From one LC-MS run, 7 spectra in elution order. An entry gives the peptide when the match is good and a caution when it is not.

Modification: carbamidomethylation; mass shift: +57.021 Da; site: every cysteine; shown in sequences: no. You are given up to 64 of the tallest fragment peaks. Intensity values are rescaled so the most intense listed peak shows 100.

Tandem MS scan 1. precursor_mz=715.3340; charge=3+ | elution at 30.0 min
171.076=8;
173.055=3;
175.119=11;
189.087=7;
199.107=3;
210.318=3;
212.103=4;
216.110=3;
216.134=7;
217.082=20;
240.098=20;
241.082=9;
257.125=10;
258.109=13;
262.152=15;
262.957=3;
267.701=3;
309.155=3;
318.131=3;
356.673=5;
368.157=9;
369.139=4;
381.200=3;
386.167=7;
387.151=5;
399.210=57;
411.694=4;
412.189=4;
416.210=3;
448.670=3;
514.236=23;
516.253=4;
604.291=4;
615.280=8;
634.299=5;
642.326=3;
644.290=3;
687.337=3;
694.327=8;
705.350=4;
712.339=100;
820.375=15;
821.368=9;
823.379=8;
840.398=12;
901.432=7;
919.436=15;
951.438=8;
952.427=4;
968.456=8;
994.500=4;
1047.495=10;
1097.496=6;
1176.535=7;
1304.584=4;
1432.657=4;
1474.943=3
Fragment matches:
175.119: y1
262.152: y2
399.210: y3
514.236: y4
615.280: y5
712.339: y6
356.673: y6^2+
840.398: y7
968.456: y8
1097.496: y9
217.082: b2
318.131: b3
634.299: b6
705.350: b7
820.375: b8
919.436: b9
1047.495: b10
1176.535: b11
1304.584: b12
1432.657: b13
381.200: y3-18
694.327: y6-18
823.379: y7-17
411.694: y7-18^2+
412.189: y7-17^2+
951.438: y8-17
387.151: b4-18
687.337: b7-18
901.432: b9-18
644.290: b12-17^2+
189.087: a2
199.107: internal PT
216.134: internal SK
240.098: internal QE-18
257.125: internal QQ
258.109: internal QE
368.157: internal QEQ-18
386.167: internal QEQ
Candidate sequences:
1. TDTSKTADVQEQQPTN(+0.98)HSR (0.99)

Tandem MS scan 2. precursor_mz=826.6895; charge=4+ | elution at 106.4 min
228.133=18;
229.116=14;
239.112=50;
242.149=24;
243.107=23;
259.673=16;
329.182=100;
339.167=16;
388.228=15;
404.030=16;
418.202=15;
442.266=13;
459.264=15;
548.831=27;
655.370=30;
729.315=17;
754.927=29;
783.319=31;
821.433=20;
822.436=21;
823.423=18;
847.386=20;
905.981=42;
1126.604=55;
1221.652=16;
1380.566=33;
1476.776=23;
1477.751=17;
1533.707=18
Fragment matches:
905.981: y15^2+
329.182: b3
442.266: b4
655.370: b6
1126.604: b10
1477.751: b26-18^2+
Candidate sequences:
1. SLQLNVEKVDTHQSSEPVPLQLQCLQRR as its M+1 isotope (0.60)
2. none of these (0.40)

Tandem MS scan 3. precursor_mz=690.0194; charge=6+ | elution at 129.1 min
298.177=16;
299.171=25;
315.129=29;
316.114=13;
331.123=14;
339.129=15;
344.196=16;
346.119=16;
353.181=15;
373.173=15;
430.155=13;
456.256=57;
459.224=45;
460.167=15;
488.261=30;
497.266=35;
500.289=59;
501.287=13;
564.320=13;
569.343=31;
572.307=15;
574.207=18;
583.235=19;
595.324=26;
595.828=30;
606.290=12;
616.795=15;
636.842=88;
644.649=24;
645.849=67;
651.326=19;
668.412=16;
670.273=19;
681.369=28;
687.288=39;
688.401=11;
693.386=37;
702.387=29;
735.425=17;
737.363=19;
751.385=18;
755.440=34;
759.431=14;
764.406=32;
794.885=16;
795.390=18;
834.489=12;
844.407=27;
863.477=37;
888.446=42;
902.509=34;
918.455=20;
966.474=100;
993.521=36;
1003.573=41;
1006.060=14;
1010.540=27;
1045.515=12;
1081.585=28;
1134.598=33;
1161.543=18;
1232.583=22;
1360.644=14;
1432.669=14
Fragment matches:
500.289: y4
751.385: y6
888.446: y7
1161.543: y10
1232.583: y11
616.795: y11^2+
1360.644: y12
737.363: y13^2+
794.885: y14^2+
844.407: y15^2+
966.474: y17^2+
644.649: y17^3+
735.425: b6
993.521: b9
497.266: b9^2+
595.324: b11^2+
645.849: b12^2+
702.387: b13^2+
488.261: b9-18^2+
636.842: b12-18^2+
693.386: b13-18^2+
298.177: internal PVT
315.129: internal AEN
316.114: internal DAE
331.123: internal SGDA
344.196: internal PFV
373.173: internal LSGD
430.155: internal DAEN
459.224: internal PFVD
572.307: internal PFVDL
595.828: b11^2+ 13C
795.390: y14^2+ 13C
Candidate sequences:
1. RLLQSHNGSPVTLLSGDAENIPFVDLQASADHNHPEVR as its M+1 isotope (0.90)

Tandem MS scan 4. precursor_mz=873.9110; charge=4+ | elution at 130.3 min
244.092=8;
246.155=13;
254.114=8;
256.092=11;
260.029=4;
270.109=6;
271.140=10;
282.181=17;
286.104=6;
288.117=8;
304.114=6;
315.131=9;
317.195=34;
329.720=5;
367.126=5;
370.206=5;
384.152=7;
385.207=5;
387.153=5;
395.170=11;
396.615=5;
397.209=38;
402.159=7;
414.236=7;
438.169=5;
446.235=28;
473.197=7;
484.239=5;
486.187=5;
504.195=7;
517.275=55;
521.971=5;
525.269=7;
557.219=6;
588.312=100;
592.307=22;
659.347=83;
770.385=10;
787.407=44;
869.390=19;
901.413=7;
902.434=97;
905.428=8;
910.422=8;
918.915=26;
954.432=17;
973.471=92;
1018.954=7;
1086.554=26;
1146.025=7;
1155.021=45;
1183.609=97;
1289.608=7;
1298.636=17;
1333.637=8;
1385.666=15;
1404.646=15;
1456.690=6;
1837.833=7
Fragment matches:
246.155: y2
317.195: y3
446.235: y4
517.275: y5
588.312: y6
659.347: y7
787.407: y8
902.434: y9
973.471: y10
1086.554: y11
1183.609: y12
592.307: y12^2+
1298.636: y13
1385.666: y14
304.114: b3
504.195: b5
1289.608: b12
869.390: b16^2+
918.915: b17^2+
954.432: b18^2+
1155.021: b22^2+
770.385: y8-17
286.104: b3-18
486.187: b5-18
557.219: b6-18
244.092: internal DQ
270.109: internal SEA-18
271.140: internal AQA
282.181: internal PLA
288.117: internal SEA
315.131: internal ADQ
370.206: internal AVAQ
387.153: internal EAAD
397.209: internal DPLA
525.269: internal PLADQ
Candidate sequences:
1. TDSEAADKRISDDFDAVAQASDPLADQAAAEAAR as its M+1 isotope (0.99)

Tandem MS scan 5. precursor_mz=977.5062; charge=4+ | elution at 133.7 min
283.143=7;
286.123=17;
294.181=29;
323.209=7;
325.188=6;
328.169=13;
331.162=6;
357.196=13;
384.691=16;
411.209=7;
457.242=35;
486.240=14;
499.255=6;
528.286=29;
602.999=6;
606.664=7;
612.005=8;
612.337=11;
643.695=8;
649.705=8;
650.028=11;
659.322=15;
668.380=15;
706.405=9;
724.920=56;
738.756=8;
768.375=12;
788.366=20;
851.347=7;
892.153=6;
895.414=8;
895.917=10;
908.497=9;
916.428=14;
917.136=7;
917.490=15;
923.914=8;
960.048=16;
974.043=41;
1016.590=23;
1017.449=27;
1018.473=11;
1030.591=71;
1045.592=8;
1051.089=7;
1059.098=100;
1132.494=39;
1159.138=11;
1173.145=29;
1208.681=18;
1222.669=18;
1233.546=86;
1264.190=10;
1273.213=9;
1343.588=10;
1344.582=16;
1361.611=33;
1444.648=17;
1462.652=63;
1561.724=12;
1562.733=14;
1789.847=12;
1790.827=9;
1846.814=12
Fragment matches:
294.181: y2
457.242: y3
528.286: y4
659.322: y5
788.366: y6
916.428: y7
1132.494: y9
1233.546: y10
1361.611: y11
1462.652: y12
1561.724: y13
1789.847: y15
895.414: y15^2+
1846.814: y16
923.914: y16^2+
768.375: b7
384.691: b7^2+
668.380: b12^2+
724.920: b13^2+
917.490: b17^2+
612.005: b17^3+
974.043: b18^2+
649.705: b18^3+
1030.591: b19^2+
1059.098: b20^2+
706.405: b20^3+
738.756: b21^3+
1173.145: b22^2+
1222.669: b23^2+
1273.213: b24^2+
1343.588: y11-18
1344.582: y11-17
1444.648: y12-18
908.497: b17-18^2+
1264.190: b24-18^2+
286.123: internal GPM
328.169: internal PMV
331.162: internal TQT
499.255: internal PSNSL
612.337: internal PSNSLL
895.917: y15^2+ 13C
1562.733: y13 13C
Candidate sequences:
1. RRPGEGDIKLNVIPSNSLLGPMVTQTDTQEMAYFK as its M+1 isotope (0.99)

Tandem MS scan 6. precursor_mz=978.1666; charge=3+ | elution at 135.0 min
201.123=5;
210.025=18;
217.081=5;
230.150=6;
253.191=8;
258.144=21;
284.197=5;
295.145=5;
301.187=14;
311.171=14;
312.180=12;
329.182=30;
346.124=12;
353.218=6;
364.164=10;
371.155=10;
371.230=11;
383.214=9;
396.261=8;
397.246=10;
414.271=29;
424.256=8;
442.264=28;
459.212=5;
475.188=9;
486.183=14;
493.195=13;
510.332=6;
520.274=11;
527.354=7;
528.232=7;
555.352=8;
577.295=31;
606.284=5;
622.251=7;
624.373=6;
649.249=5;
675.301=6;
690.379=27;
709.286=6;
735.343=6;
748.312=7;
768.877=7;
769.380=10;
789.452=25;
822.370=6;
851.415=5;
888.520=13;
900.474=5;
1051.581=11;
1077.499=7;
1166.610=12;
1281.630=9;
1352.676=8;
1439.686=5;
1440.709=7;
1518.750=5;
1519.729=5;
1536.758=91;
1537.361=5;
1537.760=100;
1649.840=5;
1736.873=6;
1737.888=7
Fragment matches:
312.180: y2
383.214: y3
520.274: y4
577.295: y5
690.379: y6
789.452: y7
888.520: y8
1051.581: y9
1166.610: y10
1352.676: y12
1439.686: y13
1536.758: y14
768.877: y14^2+
1736.873: y16
329.182: b4
442.264: b5
555.352: b6
900.474: b9
1281.630: b12
1649.840: b16
1518.750: y14-18
1519.729: y14-17
311.171: b4-18
424.256: b5-18
624.373: b7-18
301.187: a4
414.271: a5
527.354: a6
201.123: internal LS
217.081: internal SE
258.144: internal SGI
284.197: internal GIL
295.145: internal FF
346.124: internal SEE
371.155: internal PSAD
371.230: internal SGIL
459.212: internal LSEE
486.183: internal PSADD
493.195: internal SEEF
649.249: internal PSADDY
769.380: y14^2+ 13C
1537.760: y14 13C
1737.888: y16 13C
Candidate sequences:
1. LASGILSEEFFSIPSADDYVVLGHAHR as its M+2 isotope (0.99)

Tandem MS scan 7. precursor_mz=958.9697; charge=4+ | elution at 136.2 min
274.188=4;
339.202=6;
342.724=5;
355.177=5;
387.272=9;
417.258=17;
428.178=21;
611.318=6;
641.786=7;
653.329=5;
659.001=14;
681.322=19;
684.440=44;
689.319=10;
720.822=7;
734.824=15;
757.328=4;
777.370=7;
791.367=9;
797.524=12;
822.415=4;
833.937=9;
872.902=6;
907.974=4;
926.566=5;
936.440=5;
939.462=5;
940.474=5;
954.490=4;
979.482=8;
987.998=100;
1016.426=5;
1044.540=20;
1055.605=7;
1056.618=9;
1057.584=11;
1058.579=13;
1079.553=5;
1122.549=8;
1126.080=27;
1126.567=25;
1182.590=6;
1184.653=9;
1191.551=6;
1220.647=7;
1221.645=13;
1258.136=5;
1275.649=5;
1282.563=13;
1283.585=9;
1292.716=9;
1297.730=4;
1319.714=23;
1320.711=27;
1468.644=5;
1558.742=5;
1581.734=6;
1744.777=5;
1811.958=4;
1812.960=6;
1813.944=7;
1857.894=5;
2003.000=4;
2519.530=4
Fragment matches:
417.258: y3
1079.553: y8
939.462: y16^2+
987.998: y17^2+
659.001: y17^3+
1044.540: y18^2+
1126.080: y19^2+
1182.590: y20^2+
1275.649: y21^2+
822.415: b8
936.440: b9
1122.549: b10
1282.563: b11
641.786: b11^2+
1468.644: b12
734.824: b12^2+
1581.734: b13
791.367: b13^2+
1744.777: b14
872.902: b14^2+
1857.894: b15
979.482: y17-17^2+
339.202: internal LPGA
Candidate sequences:
1. TGIQDLGHNWCWLYLPGAEELAIDREVYDNKR as its M+1 isotope (0.90)

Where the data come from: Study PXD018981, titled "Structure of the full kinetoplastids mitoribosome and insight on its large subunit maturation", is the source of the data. Species in the dataset: Leishmania tarentolae and Trypanosoma cruzi cruzi. Digestion enzyme: trypsin. Spectra from Q Exactive, fragmentation method HCD.